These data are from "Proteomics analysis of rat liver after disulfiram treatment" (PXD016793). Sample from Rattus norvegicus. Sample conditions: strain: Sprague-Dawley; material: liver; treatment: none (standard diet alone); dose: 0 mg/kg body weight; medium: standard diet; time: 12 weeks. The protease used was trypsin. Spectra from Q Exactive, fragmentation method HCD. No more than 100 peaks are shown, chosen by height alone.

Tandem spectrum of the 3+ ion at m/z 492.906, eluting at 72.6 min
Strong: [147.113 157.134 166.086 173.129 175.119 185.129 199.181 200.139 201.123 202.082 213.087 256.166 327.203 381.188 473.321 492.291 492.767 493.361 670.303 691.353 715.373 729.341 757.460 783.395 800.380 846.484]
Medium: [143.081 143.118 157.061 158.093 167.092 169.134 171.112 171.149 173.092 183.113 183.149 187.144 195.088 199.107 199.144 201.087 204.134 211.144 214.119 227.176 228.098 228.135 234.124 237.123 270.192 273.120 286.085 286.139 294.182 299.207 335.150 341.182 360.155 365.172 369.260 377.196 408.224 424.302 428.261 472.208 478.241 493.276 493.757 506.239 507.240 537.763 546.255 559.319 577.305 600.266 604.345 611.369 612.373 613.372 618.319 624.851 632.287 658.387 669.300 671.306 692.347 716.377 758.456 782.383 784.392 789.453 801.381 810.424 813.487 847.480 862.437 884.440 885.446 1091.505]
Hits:
1) SNALSGFSLQHC[+57.0215]R - 90%
Modified residues: carbamidomethylation on C12
Chemical formula: C61H97N21O20S
Cleavages seen: 8 of 12
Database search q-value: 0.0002
From protein: Coagulation factor XI (F11, A0A0G2K4I9)
Protein positions: 272-284
Species: Rattus norvegicus
Precursor neutral mass: 1475.696 Da
Stretches of unproven order: S1-N2, S5-F7, S8-L9
Explained peaks: 158.093 (y1-NH3) | 175.119 (y1) | 202.082 (b2) | 228.098 (y3-NH3++) | 273.120 (b3) | 335.150 (y2) | 472.208 (y3) | 546.255 (y9++) | 600.266 (y4) | 800.380 (y6) | 801.381 (y6 iso1) | 1091.505 (y9)